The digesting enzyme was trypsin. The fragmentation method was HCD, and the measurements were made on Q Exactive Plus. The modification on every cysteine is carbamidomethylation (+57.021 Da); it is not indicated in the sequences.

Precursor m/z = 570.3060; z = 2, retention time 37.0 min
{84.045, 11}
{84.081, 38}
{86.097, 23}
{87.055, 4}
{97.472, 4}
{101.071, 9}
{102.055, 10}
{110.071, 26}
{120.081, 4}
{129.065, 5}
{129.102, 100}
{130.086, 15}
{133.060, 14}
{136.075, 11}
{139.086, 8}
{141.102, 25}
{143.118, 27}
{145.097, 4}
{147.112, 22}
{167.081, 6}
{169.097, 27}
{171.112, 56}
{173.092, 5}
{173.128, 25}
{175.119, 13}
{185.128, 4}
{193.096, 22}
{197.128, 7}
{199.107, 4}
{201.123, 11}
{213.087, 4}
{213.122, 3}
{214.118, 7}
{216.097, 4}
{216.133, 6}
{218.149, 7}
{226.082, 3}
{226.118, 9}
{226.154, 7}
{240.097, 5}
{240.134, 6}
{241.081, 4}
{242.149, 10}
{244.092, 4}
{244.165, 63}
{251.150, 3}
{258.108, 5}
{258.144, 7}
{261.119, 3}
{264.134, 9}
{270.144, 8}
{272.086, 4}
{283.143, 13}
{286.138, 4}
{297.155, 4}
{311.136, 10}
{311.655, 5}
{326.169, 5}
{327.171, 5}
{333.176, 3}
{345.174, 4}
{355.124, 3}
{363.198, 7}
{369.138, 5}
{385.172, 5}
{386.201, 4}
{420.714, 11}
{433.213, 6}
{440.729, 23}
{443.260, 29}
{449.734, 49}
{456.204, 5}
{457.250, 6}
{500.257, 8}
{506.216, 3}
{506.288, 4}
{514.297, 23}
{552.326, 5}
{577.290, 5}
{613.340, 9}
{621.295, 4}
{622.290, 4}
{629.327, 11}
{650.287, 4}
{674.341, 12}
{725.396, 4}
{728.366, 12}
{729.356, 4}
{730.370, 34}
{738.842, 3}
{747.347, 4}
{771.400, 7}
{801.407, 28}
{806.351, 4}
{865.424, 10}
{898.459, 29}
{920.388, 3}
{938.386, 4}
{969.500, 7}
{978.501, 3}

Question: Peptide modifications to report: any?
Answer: No reportable modification.

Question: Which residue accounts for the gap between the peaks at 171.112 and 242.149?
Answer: Measured gap 71.037 versus residue mass 71.037: a match to alanine (A).

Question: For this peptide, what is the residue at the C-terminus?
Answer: Lysine (K)

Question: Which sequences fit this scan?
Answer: VAAPATDAPQAK (99%)

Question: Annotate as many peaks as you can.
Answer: Imm-Q-NH3 (84.045); Imm-K-NH3 (84.081); Imm-Q (101.071); y1-H2O (129.102); y1-NH3 (130.086); a2 (143.118); y1 (147.112); b2 (171.112); y2-NH3 (201.123); y2 (218.149); int AAP (240.134); b3 (242.149); int PAT (270.144); int APQ (297.155); int PATD (385.172); y9-H2O^2+ (440.729); y4 (443.260); y9^2+ (449.734); int PATDA (456.204); y5 (514.297); y6 (629.327); y7 (730.370); y8 (801.407); y9 (898.459); y10 (969.500)